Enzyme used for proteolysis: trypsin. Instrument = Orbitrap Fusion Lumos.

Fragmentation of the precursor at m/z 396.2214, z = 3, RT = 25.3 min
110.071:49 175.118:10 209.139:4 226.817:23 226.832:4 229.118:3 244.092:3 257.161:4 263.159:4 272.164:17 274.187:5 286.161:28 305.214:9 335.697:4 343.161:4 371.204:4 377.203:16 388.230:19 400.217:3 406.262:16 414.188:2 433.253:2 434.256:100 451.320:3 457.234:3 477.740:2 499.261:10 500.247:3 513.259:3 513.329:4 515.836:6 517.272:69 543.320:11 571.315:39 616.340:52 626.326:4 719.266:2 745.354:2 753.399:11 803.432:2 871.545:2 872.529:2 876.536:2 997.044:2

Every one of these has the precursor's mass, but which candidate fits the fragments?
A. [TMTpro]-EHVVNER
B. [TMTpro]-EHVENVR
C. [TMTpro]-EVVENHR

It is B, [TMTpro]-EHVENVR. Matching the b and y ions to the spectrum gives 9 for A, 13 for B and 4 for C.

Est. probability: 99%
Peak annotations:
110.07 imm(H)
175.12 y1
229.12 internal-VE
244.09 internal-EN
257.16 y2-NH3
274.19 y2
286.16 b2++
305.21 intact tag
335.70 b3++
343.16 internal-VEN
371.20 y3-NH3
377.20 y6++
388.23 y3
400.22 b4++
406.26 a1
434.26 b1
457.23 b5++
499.26 y4-H2O
500.25 y4-NH3
517.27 y4
543.32 a2
571.32 b2
616.34 y5
753.40 y6